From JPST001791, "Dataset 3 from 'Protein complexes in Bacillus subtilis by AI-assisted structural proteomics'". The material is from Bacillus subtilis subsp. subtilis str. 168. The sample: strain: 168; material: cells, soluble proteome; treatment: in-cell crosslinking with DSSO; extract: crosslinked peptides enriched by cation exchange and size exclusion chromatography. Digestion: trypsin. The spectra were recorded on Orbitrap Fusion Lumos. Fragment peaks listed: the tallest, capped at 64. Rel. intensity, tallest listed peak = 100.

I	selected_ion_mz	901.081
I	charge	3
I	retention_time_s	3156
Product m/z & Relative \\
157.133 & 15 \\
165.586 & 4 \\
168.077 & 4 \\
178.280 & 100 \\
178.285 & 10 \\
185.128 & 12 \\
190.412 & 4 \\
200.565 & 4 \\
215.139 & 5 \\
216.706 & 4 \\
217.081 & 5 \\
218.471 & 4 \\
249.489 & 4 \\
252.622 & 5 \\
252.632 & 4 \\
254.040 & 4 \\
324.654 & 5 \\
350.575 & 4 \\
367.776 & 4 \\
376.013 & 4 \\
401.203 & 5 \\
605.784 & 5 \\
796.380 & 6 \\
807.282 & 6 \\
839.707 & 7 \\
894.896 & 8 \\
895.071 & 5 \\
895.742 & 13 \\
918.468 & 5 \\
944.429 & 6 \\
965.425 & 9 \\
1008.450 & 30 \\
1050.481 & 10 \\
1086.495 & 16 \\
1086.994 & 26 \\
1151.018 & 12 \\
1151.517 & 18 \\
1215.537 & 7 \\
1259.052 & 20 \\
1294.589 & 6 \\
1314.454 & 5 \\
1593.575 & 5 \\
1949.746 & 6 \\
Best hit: ALSEEGVEVMAM(+15.99)DIDEDKVNEYAK
Assignment confidence: 50%
Competing matches: ALSEEGVEVM(+15.99)AMDIDEDKVNEYAK (confidence 40%)
Protein match: Ktr system potassium uptake protein C (ktrC, P39760)
Measured neutral mass: 2700.221 Da
Interpreted peaks (best match): [(157.13, "a2"), (185.13, "b2"), (401.20, "b4"), (605.78, "y10^2+"), (839.71, "y22^3+"), (895.07, "prec-H2O^3+"), (1008.45, "y17^2+"), (1086.50, "y19^2+"), (1086.99, "y19^2+ isotope"), (1151.02, "y20^2+"), (1151.52, "y20^2+ isotope"), (1215.54, "y21^2+"), (1259.05, "y22^2+")]